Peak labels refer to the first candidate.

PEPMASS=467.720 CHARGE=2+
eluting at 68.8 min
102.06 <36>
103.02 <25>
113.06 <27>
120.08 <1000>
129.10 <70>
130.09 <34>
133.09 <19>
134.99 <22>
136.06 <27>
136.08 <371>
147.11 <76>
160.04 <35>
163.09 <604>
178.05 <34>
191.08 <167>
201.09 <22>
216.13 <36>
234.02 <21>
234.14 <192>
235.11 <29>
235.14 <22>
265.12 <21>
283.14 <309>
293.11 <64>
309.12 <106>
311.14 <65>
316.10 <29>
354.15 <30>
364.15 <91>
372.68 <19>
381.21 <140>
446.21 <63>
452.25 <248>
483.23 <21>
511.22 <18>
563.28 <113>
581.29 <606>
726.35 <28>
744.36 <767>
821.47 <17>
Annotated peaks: 102.06 imm E, 120.08 imm F, 129.10 y1-H2O, 130.09 y1-NH3, 136.08 imm Y, 147.11 y1, 163.09 a1, 191.08 b1, 201.09 int. EA, 216.13 y2-H2O, 234.14 y2, 235.11 int. FS, 265.12 int. YE-CO, 293.11 int. YE, 354.15 b2, 364.15 int. YEA, 372.68 y6^2, 381.21 y3, 452.25 y4, 511.22 int. YEAF, 563.28 y5-H2O, 581.29 y5, 726.35 y6-H2O, 744.36 y6
Top candidate: (carb)-FYEAFSK - 0.85
Modifications: carbamylation on the N-terminus; Calculated monoisotopic mass: 933.4232 Da; Bonds covered: 6 of 6; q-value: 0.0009; Protein's organism: Homo sapiens; Order not fixed by the main ion series: none

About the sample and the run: Material from Homo sapiens was analysed. Experimental condition: genotype: CPE knockout. Enzyme used for proteolysis: trypsin. For these measurements the instrument was Orbitrap Exploris 480.